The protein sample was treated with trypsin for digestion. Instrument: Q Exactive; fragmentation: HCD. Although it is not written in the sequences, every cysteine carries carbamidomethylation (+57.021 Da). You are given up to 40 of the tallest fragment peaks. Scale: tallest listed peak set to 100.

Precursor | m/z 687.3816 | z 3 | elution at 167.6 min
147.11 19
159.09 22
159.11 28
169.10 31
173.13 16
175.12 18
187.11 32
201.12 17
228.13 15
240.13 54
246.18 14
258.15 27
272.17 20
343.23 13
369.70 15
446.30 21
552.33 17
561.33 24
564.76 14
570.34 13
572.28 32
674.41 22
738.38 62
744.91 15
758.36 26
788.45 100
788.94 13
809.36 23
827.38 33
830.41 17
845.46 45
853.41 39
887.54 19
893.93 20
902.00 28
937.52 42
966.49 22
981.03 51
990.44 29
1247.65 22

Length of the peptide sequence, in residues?
It contains 20 residues.

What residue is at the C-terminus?
It is lysine (K).

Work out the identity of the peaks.
y1 147.11
a2 159.11
b2-H2O 169.10
SL-CO internal 173.13
b2 187.11
SL internal 201.12
LN internal 228.13
b3-H2O 240.13
y2 246.18
b3 258.15
y4 446.30
y5 561.33
y6 674.41
y14 2+ 744.91
y7 788.45
y16 2+ 845.46
y17 2+ 902.00
y18 2+ 937.52
y19 2+ 981.03
y12 1247.65

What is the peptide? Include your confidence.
{"VSALNSLKDGSTVNLDSLVK": "99%"}

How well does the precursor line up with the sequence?
Taking 687.3793 as the calculated m/z, the error equals +3.3 ppm.

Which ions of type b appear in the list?
b2 and b3.